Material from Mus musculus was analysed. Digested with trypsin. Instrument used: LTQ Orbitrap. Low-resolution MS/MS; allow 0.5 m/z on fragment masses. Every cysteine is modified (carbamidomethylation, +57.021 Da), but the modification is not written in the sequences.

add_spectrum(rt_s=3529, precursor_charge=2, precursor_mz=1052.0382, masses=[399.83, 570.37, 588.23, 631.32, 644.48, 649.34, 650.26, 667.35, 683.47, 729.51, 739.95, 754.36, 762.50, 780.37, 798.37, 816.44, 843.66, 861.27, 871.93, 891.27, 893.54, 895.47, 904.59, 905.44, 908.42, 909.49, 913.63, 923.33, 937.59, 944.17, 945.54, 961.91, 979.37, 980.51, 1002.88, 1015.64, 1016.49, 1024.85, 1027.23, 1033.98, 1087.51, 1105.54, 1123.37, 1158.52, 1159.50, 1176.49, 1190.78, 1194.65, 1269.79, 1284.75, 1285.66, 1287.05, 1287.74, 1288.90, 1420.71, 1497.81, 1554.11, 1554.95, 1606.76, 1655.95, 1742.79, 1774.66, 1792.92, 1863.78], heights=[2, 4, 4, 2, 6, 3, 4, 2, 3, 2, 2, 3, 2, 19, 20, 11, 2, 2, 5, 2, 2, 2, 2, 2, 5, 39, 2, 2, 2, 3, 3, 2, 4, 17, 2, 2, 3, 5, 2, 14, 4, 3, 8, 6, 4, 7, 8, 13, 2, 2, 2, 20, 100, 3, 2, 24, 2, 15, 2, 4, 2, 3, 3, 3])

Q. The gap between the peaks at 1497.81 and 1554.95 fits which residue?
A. gap=57.14; residue=glycine (G); residue mass=57.02

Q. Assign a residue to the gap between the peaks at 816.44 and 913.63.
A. The separation is 97.19, consistent with proline (P) at residue mass 97.05.

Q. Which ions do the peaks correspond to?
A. 683.47 -> y7, 909.49 -> y9, 980.51 -> y10, 1190.78 -> y12, 1287.74 -> y13, 644.48 -> y13++, 1497.81 -> y15, 1554.95 -> y16, 1655.95 -> y17, 871.93 -> y18++, 816.44 -> b9, 913.63 -> b10, 1194.65 -> b13, 1420.71 -> b15, 1606.76 -> b17, 1792.92 -> b19, 1269.79 -> y13-H2O, 588.23 -> b7-H2O, 798.37 -> b9-H2O, 895.47 -> b10-H2O, 1105.54 -> b12-H2O, 1288.90 -> y13 isotope

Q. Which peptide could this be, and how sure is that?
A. TGAMSTGPLPPLAPEGESVASK(+6) (secure)

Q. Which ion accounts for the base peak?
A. The signal at m/z 1287.74 is annotated y13: the last 13 residues (PPLAPEGESVASK), charge 1+.

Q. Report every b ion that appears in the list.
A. b9, b10, b13, b15, b17 and b19.

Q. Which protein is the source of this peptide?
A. Latent-transforming growth factor beta-binding protein 3 (Ltbp3, Q61810), residues 158 to 179; it is shared, with other genes numbering 1.